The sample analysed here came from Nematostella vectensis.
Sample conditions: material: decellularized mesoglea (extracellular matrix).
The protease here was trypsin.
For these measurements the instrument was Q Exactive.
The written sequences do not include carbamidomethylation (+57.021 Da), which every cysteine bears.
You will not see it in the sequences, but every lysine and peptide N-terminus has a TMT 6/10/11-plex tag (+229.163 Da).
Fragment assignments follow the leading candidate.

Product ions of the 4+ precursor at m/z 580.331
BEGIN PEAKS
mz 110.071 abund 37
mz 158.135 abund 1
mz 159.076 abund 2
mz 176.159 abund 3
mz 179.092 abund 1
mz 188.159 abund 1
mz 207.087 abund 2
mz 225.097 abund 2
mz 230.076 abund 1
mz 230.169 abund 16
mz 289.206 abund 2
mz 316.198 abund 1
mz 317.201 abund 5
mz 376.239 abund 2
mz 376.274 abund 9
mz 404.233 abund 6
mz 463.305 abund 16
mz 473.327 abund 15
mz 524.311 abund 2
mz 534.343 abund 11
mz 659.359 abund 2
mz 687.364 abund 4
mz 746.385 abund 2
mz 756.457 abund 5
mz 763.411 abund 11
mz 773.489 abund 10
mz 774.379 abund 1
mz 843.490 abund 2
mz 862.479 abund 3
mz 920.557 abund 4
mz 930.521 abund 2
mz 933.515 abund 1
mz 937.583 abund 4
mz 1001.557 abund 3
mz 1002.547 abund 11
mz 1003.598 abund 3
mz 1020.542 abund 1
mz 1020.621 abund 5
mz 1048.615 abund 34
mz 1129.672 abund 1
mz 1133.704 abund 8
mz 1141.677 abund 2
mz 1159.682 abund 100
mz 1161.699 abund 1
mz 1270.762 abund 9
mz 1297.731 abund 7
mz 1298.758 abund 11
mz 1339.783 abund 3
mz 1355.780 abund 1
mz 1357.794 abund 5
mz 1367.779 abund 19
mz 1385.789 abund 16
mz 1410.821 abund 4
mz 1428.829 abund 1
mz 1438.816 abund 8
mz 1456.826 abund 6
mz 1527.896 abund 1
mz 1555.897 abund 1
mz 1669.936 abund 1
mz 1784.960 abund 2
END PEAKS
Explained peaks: 110.071 = imm(H) | 159.076 = int. SA | 207.087 = int. HS-H2O | 225.097 = int. HS | 230.076 = int. ND | 230.169 = tag ion | 376.274 = y1 | 463.305 = y2 | 534.343 = y3 | 746.385 = y5-NH3 | 756.457 = b3-NH3 | 763.411 = y5 | 773.489 = b3 | 862.479 = y6 | 920.557 = b4 | 933.515 = y7 | 1002.547 = y8-H2O | 1020.542 = y8 | 1020.621 = a5 | 1048.615 = b5 | 1133.704 = a6 | 1161.699 = b6 | 1270.762 = a7 | 1298.758 = b7 | 1357.794 = a8 | 1367.779 = b8-H2O | 1385.789 = b8 | 1428.829 = a9 | 1438.816 = b9-H2O | 1456.826 = b9 | 1527.896 = a10 | 1555.897 = b10 | 1669.936 = b11 | 1784.960 = b12
Likeliest peptide: AKDFQIHSAVNDASK
Probability correct: 99%
PTMs: only the fixed ones | Formula: C94[13C]12H171N24[15N]3O30 | Monoisotopic mass: 2317.2999 Da | Explained intensity: 60% | Cleavages seen: 12 of 14 | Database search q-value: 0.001 | Precursor neutral mass: 2317.295 Da